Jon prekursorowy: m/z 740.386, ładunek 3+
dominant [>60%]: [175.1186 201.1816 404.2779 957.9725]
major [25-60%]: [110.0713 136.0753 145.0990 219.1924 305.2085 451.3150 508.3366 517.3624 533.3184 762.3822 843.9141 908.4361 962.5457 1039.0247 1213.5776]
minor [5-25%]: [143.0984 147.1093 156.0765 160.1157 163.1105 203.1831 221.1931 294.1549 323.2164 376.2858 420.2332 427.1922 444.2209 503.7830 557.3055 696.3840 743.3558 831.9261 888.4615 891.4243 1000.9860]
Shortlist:
* [iTRAQ8plex]-VEYPGRPIMEGELPGDR: 0.99
PTMs: an iTRAQ 8-plex tag on the N-terminus
Molecular formula: C90[13C]7H155N26[15N]O30S
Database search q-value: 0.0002
Protein match: Tetratricopeptide repeat protein 27 (C7M84_007954, A0A423TB20)
Protein positions: 290-306
Measured neutral mass: 2218.136 Da
Identified fragments: 404.2779 b1, 175.1186 y1, 136.0753 imm. Y, 843.9141 y15 2+, 908.4361 y16 2+, 1213.5776 y11, 762.3822 y14 2+, 533.3184 b2, 427.1922 y4-NH3, 831.9261 b12 2+, 503.7830 b6 2+, 557.3055 y5, 444.2209 y4, 696.3840 b3, 743.3558 y7, 888.4615 b13 2+, 376.2858 a1

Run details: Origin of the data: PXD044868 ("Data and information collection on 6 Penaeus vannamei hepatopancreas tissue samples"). Source species: Penaeus vannamei. The sample: material: hepatopancreas; treatment: white spot syndrome virus infection; time: 12 h post infection. The protease used was trypsin. The experiment used Q Exactive HF as its mass spectrometer.